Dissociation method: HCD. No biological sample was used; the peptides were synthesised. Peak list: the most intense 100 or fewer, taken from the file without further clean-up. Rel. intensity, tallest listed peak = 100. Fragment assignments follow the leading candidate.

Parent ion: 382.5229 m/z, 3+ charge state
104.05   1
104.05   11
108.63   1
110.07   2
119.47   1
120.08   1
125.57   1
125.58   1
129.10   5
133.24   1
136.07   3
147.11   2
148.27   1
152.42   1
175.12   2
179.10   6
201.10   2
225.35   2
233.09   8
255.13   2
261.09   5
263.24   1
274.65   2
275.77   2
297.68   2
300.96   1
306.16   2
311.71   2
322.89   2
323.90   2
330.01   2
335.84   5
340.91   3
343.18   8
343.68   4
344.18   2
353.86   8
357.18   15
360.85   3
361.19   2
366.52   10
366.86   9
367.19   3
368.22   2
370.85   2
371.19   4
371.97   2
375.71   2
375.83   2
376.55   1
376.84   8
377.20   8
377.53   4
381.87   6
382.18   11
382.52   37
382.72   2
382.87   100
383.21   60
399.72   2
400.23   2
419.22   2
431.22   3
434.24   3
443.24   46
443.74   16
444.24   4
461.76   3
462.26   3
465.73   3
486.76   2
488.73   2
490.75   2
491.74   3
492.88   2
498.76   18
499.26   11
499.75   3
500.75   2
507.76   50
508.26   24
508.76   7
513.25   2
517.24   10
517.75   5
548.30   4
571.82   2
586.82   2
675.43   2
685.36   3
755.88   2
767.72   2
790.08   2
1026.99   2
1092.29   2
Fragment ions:
y1	175.12
y2	306.16
y4	548.30
y4^2	274.65
y5	685.36
y5^2	343.18
y6^2	399.72
y7^2	443.24
y8^2	507.76
b2	261.09
y8-18^2	498.76
a2	233.09
prec-17^3	376.84
prec^3	382.52
M immonium	104.05
H immonium	110.07
y5^2 iso1	343.68
y7^2 iso1	443.74
y7^2 iso2	444.24
y8-18^2 iso1	499.26
y8^2 iso1	508.26
y8^2 iso2	508.76
Match: MESIHNKMR
Probability correct: 99%
Modifications: none
Calculated monoisotopic mass: 1144.5481 Da
Mass error: -1.1 ppm
Bond coverage: 7 of 8